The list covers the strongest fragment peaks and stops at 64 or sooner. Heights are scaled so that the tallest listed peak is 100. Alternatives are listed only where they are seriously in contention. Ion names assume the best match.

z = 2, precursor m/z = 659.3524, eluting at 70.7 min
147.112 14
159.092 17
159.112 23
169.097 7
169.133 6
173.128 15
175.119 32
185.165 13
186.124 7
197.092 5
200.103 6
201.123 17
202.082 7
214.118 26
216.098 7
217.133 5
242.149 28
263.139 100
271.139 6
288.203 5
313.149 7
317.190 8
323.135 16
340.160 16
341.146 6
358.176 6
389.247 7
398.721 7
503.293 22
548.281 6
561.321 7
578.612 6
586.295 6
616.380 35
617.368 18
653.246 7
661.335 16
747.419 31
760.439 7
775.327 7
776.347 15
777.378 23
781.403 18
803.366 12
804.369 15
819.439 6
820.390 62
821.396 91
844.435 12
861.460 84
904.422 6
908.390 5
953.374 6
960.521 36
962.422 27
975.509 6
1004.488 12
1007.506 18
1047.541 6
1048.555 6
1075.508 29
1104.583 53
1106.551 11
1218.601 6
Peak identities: y1 at 175.119, y3 at 389.247, y4 at 503.293, y5 at 616.380, y6 at 747.419, y7 at 861.460, y8 at 960.521, y9 at 1047.541, y10 at 1104.583, b2 at 214.118, b3 at 271.139, b4 at 358.176, y7-NH3 at 844.435, b2-NH3 at 197.092, b4-H2O at 340.160, b4-NH3 at 341.146, a2 at 186.124
Best match: VNGSVNMLNLTR (confidence 99%)
Formula: C54H96N18O18S; Monoisotopic mass: 1316.6871 Da; Explained intensity: 34%; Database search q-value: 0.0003; Species: Rattus norvegicus; Observed mass: 1316.690 Da; Order taken from the database: V1-N2, L10-T11

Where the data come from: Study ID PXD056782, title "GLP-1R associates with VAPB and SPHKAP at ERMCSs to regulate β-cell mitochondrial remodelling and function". The analysed material came from Rattus norvegicus. Digestion of the proteins employed trypsin. Acquisition details: instrument Q Exactive, fragmentation HCD.